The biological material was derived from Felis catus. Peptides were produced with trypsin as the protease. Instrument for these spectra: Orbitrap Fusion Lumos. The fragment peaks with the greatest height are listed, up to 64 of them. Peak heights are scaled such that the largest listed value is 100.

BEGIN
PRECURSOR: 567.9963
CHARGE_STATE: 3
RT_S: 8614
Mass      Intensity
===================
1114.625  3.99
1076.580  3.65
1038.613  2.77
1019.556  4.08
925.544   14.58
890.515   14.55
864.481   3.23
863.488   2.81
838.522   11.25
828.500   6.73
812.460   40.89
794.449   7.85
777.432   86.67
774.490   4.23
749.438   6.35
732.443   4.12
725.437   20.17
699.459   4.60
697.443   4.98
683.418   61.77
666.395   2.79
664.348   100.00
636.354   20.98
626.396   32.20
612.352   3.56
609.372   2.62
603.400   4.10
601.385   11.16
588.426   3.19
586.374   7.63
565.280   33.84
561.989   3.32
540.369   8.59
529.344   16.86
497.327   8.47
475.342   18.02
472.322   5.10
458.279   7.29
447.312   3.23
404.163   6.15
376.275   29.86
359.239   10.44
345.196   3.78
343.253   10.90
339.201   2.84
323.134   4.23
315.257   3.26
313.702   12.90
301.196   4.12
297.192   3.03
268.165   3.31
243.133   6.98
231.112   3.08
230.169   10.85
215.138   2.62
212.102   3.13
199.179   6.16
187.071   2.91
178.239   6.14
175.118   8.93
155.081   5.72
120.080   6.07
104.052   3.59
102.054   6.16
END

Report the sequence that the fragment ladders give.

Given a precursor m/z of 567.9963 and a charge of 3+, the neutral mass equals 1700.967 Da.

Starting from water plus a proton (19.018), the y series reads from the C-terminus:
y1 175.118: +156.100 = R
y3 359.239: +184.121 = possibly A + L/I
y4 472.322: +113.083 = L/I
y5 529.344: +57.022 = G
y6 626.396: +97.052 = P
y7 683.418: +57.022 = G
y8 812.460: +129.042 = E
y9 925.544: +113.084 = L/I
MH+ minus the last y ion: 776.43 = a gap, left open

b series, N-terminal end first, starting from the mass of a proton (1.007):
b1 345.196: +344.189 = D with the terminal +229.16
b3 565.280: +220.084 = possibly G + Y
b4 664.348: +99.068 = V
b5 777.432: +113.084 = L/I
b6 890.515: +113.083 = L/I
b7 1019.556: +129.041 = E
b8 1076.580: +57.024 = G

The steps fix [TMT6plex]-D{220.084}VLLEGPGL{184.121}R, where a mass stands for residues that they leave open. L stands for leucine or isoleucine, which have the same mass.

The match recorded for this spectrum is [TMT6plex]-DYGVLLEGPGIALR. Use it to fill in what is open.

220.084 Da is YG, whose residues add up to 220.085.
184.121 Da is AL, whose residues add up to 184.121.
The whole peptide comes to 1700.966 Da, against 1700.967 measured.

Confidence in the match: confident
Assigned peaks:
102.054 → E immonium
155.081 → int(GP)
175.118 → y1
187.071 → int(EG)
212.102 → int(GPG)
215.138 → int(LE-CO)
230.169 → cleaved tag
243.133 → int(LE)
268.165 → int(PGI)
313.702 → y6 2+
339.201 → int(PGIA)
345.196 → b1
359.239 → y3
472.322 → y4
529.344 → y5
561.989 → precursor-H2O 3+
565.280 → b3
609.372 → y6-NH3
626.396 → y6
636.354 → a4
664.348 → b4
666.395 → y7-NH3
683.418 → y7
749.438 → a5
777.432 → b5
794.449 → y8-H2O
812.460 → y8
890.515 → b6
925.544 → y9
1019.556 → b7
1076.580 → b8